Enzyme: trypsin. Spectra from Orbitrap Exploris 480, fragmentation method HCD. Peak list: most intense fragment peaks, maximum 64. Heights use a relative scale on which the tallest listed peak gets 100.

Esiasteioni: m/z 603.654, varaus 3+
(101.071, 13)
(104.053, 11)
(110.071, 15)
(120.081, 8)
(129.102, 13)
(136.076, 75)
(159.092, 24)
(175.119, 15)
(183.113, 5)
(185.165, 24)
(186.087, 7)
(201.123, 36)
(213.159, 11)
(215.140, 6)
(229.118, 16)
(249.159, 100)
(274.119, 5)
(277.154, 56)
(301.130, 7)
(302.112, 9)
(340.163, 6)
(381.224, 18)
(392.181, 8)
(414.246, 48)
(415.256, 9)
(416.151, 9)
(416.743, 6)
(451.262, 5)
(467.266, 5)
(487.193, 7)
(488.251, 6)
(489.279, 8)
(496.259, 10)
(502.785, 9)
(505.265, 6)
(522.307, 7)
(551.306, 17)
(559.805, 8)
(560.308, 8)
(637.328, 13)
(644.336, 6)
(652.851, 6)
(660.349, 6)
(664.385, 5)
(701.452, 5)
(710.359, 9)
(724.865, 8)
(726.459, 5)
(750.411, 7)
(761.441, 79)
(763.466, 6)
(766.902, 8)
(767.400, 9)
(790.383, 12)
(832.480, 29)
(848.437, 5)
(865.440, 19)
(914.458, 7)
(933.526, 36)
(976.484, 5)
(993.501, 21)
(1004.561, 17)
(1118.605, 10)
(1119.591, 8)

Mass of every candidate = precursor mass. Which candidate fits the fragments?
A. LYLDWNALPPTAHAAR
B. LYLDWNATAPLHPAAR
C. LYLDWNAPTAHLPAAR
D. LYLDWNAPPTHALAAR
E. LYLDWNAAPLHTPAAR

The answer is LYLDWNATAPLHPAAR, option B. For the b and y ions, the match counts are 13 for A, 20 for B, 15 for C, 13 for D and 14 for E.

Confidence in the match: very strong, 99%
Peaks accounted for:
110.071,imm. H
136.076,imm. Y
159.092,imm. W
175.119,y1
186.087,internal-NA
201.123,internal-LD-CO
229.118,internal-LD
249.159,a2
274.119,internal-DW-CO
277.154,b2
301.130,internal-WN
302.112,internal-DW
381.224,y7++
392.181,internal-YLD
414.246,y4
416.743,y8++
467.266,y9++
487.193,internal-DWNA
502.785,y10++
505.265,b4
551.306,y5
559.805,y11++
560.308,y11++ M+1
644.336,y12-NH3++
652.851,y12++
664.385,y6
710.359,y13++
761.441,y7
766.902,y14++
767.400,y14++ M+1
832.480,y8
848.437,y15++
933.526,y9
1004.561,y10
1118.605,y11
Likely co-fragmented peptide: VLQDIDAYLR, 2+, precursor 603.33. Ions: b2 213.159, y5 637.328, y6 750.411, y7 865.440, y8 993.501